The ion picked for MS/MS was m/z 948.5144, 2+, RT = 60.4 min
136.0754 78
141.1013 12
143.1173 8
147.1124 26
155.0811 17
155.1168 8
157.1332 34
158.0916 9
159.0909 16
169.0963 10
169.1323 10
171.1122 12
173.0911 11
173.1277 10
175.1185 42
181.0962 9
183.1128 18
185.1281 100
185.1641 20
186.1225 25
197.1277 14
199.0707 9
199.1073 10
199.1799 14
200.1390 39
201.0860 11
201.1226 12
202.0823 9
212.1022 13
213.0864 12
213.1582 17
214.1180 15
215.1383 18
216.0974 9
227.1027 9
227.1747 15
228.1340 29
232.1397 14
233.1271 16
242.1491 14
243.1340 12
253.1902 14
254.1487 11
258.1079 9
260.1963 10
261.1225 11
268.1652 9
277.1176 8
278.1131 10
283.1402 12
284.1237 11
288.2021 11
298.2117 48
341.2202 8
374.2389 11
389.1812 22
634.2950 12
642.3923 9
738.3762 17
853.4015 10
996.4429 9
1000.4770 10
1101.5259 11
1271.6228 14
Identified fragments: y1 at 147.1124 | y2 at 260.1963 | y3 at 374.2389 | y7 at 738.3762 | y8 at 853.4015 | y9 at 1000.4770 | y10 at 1101.5259 | y12 at 1271.6228 | b2 at 185.1281 | b3 at 298.2117 | a2 at 157.1332 | int. SGG at 202.0823 | int. GGY at 278.1131 | int. ALVG at 341.2202 | immonium Y at 136.0754
Suggested sequence: LALVGK[Carbamyl]GLTFDSGGYNIK
Estimated probability: 90%
Chemical formula: C86H138N22O26
Calculated mass: 1895.0153 Da
Intensity explained: 37%
Residues the ladder does not order: L1-A2, V4-K6, G7-L8, S12-Y15

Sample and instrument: Proteins were proteolysed with trypsin. Ions fragmented via HCD.